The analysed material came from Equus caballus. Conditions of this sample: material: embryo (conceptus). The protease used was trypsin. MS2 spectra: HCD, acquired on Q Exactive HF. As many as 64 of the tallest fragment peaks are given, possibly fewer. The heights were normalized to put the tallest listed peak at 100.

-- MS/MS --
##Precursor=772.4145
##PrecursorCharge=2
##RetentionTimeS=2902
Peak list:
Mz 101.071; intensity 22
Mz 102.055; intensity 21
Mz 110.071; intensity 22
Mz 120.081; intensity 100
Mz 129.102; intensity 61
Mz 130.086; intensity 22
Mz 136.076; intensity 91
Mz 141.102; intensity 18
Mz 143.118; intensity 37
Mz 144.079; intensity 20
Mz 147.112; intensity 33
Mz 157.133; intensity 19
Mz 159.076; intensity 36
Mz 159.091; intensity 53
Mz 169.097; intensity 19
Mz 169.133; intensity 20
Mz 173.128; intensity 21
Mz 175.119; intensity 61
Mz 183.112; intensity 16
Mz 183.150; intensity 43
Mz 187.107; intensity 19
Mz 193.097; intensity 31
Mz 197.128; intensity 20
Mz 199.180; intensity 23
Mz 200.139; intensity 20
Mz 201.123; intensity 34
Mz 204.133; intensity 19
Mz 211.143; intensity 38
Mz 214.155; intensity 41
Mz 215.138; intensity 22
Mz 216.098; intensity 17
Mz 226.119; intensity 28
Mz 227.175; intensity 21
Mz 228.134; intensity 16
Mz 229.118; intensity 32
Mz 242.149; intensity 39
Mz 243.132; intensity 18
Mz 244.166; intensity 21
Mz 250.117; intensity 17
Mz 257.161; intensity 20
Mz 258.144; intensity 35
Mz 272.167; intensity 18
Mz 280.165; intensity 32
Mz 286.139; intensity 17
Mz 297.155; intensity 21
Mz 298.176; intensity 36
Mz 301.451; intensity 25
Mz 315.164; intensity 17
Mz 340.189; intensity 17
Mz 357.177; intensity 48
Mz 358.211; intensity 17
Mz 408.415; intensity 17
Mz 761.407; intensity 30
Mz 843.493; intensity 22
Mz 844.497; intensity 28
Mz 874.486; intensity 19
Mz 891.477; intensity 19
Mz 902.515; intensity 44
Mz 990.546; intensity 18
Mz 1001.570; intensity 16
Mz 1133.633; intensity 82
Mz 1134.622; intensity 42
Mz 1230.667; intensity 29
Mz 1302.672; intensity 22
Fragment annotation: y1 (175.119) | y2 (272.167) | y8 (902.515) | y9 (1001.570) | y11 (1302.672) | b2 (242.149) | b3 (357.177) | a1 (101.071) | a2 (214.155) | imm. E (102.055) | imm. F (120.081) | imm. W (159.091)
ID: [Carbamidomethyl]-AIDWVAFGEIIPR
ID confidence: 0.55
Could also be: anything else - 0.45
Observed mass: 1542.814 Da